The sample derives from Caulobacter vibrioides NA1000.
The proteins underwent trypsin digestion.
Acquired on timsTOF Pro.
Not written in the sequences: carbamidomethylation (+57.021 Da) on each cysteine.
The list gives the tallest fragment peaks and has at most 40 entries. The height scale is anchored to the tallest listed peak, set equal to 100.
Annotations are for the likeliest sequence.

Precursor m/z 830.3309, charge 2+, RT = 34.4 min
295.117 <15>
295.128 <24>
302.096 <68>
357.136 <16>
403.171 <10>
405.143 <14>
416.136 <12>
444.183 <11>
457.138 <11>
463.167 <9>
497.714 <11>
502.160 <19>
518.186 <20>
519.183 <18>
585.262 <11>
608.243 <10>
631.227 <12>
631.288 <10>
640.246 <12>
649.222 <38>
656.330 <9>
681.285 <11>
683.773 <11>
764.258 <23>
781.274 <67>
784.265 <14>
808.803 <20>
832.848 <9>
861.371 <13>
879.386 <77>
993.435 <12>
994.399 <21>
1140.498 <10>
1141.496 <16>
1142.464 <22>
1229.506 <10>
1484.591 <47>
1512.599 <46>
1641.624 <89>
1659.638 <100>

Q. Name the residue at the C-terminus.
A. Glutamate, E.

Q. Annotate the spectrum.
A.
295.128,y2
681.285,y5
879.386,y7
993.435,y8
1140.498,y9
302.096,b3
781.274,b7
1512.599,b13
861.371,y7-18
502.160,b5-18
649.222,b6-18
764.258,b7-17
585.262,internal PTRDD

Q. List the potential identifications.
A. {"ADDMSFNPTRDDFE": "99%"}

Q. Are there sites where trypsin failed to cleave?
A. 1, on the C-terminal side of R10.

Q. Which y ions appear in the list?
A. y2, y5, y7, y8 and y9.

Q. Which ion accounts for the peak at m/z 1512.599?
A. The ion observed at m/z 1512.599 is b13. It represents the first 13 residues (ADDMSFNPTRDDF), charge 1+.